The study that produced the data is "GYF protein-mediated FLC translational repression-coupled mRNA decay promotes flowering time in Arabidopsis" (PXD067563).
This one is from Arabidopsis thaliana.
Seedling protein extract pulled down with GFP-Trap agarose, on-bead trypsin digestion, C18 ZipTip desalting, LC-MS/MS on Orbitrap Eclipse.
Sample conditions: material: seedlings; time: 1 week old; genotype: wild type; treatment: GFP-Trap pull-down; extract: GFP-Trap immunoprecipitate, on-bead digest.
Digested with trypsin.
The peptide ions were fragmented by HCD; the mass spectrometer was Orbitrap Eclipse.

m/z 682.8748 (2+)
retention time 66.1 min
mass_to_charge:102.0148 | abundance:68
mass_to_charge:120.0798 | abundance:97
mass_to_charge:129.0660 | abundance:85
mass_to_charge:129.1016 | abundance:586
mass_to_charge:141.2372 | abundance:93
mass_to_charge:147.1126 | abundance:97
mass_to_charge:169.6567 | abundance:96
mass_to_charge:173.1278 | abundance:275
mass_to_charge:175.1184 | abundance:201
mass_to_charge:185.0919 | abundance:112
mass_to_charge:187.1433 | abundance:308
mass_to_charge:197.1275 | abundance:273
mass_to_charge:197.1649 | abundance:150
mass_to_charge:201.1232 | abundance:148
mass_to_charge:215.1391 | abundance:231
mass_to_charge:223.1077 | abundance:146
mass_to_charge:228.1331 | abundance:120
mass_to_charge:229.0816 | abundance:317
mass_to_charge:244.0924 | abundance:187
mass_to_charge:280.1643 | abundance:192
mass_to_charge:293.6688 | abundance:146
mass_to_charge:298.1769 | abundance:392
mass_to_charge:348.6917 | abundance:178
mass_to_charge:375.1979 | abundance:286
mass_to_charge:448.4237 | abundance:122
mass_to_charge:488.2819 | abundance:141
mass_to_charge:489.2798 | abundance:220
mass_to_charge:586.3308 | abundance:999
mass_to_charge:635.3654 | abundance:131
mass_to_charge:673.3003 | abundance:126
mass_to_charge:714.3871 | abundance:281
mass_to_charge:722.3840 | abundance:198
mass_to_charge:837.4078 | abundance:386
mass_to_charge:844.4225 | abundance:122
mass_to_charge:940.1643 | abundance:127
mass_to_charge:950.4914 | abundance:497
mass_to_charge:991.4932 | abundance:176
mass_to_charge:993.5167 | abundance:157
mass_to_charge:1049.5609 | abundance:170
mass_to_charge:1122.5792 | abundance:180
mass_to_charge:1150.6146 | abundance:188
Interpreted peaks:
* 147.1126 = y1 +K
* 375.1979 = y3 +NN
* 488.2819 = y4 +L
* 722.3840 = y6 +SF
* 837.4078 = y7 +D
* 950.4914 = y8 +L
* 1049.5609 = y9 +V
* 1150.6146 = y10 +T
* 215.1391 = b2 +IT
* 129.1016 = y1-H2O
* 197.1275 = b2-H2O
* 298.1769 = b3-H2O
* 187.1433 = a2
* 120.0798 = immonium F
Top hit: ITTVLDSFLNNK
Conf.: very strong
Calculated monoisotopic mass: 1363.7347 Da | Bond coverage: 8 of 11 | Measured neutral mass: 1363.735 Da